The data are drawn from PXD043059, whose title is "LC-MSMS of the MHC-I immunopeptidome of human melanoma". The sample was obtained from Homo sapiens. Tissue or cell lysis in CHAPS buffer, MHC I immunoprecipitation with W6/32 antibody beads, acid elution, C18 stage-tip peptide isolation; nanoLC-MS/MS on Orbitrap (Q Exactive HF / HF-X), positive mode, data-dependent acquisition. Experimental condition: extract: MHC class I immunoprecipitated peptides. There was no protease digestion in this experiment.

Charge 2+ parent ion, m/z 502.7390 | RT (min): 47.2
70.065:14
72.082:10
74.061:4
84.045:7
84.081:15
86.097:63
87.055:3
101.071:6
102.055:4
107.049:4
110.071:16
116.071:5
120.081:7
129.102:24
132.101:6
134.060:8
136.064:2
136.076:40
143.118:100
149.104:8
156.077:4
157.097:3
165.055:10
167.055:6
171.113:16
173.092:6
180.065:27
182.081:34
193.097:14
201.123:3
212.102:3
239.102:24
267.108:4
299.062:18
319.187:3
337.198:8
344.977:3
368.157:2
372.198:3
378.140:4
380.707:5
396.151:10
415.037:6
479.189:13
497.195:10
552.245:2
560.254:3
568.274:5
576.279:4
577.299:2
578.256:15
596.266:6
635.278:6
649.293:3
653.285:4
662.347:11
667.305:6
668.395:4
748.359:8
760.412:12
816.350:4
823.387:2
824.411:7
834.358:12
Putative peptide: GIEEHTVGY
Reliability: 0.99
Modifications: none; Molecular formula: C44H65N11O16; Mass error: +2.4 ppm; Bonds covered: 5 of 8; From protein: Solute carrier family 35 member B1 (SLC35B1, P78383); Protein's organism: Homo sapiens; Precursor neutral mass: 1003.463 Da; Residues whose order the peaks leave open: G1-I2, H5-T6
Fragment matches: 182.081 y1 | 239.102 y2 | 576.279 y5 | 834.358 y7 | 171.113 b2 | 667.305 b6 | 823.387 b8 | 816.350 y7-18 | 649.293 b6-18 | 748.359 b7-18 | 143.118 a2 | 129.102 VG-28 internal | 157.097 VG internal | 201.123 TV internal | 267.108 EH internal | 368.157 EHT internal | 378.140 EEH-18 internal | 396.151 EEH internal | 72.082 Imm-V | 74.061 Imm-T | 84.045 Imm-E-18 | 86.097 Imm-L/I | 102.055 Imm-E | 110.071 Imm-H | 136.076 Imm-Y